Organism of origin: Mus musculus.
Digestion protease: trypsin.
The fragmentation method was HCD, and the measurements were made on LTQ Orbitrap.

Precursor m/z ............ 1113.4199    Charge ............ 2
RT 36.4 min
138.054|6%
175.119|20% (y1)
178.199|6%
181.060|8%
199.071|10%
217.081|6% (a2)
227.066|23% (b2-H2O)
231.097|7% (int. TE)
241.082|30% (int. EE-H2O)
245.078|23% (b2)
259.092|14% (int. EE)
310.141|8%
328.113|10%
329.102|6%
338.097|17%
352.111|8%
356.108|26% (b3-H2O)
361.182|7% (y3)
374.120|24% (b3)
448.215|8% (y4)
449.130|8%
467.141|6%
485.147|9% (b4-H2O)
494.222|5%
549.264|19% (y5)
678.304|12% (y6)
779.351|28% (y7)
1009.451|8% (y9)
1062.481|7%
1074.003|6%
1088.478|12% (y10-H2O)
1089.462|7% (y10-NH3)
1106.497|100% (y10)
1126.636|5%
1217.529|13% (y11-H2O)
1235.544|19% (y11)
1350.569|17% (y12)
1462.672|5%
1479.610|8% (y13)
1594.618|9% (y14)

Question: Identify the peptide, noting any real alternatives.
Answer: EDEEEDEDEPTETETSGER
Assignment confidence: confident

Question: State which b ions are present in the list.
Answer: b2 and b3.

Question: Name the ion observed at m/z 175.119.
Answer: The m/z 175.119 peak is y1, meaning the last residue (R), charge 1+.